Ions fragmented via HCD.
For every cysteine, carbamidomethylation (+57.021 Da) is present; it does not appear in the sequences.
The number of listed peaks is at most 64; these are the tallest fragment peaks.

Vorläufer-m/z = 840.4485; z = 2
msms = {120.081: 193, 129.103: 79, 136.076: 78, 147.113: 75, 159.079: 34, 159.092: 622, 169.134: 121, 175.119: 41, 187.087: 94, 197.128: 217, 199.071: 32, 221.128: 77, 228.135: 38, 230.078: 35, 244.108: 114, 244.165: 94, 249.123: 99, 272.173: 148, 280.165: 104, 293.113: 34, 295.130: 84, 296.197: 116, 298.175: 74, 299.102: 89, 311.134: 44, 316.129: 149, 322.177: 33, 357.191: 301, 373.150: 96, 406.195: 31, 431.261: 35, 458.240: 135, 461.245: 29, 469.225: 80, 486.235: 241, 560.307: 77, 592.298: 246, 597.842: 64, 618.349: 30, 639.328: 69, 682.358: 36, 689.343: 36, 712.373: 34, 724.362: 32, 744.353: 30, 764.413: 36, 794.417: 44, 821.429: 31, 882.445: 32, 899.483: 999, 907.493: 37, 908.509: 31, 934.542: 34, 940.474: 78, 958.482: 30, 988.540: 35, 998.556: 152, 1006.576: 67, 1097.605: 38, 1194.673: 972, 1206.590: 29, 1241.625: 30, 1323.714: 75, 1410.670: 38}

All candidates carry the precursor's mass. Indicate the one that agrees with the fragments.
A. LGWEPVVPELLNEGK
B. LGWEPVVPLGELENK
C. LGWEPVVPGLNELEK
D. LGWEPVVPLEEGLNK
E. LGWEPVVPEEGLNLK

Select D (LGWEPVVPLEEGLNK). Matched b and y ions: 11 for A, 11 for B, 10 for C, 13 for D and 10 for E.

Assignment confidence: 90%
What each peak is:
- 147.113: y_1
- 431.261: y_4
- 560.307: y_5
- 689.343: y_6
- 899.483: y_8
- 998.556: y_9
- 1097.605: y_10
- 1194.673: y_11
- 597.842: y_11(2+)
- 1323.714: y_12
- 357.191: b_3
- 486.235: b_4
- 682.358: b_6
- 129.103: y_1-18
- 882.445: y_8-17
- 458.240: a_4
- 169.134: internal-PV-28
- 197.128: internal-PV
- 228.135: internal-LN
- 244.108: internal-GW
- 296.197: internal-PVV
- 316.129: internal-WE
- 373.150: internal-GWE
- 159.092: imm. W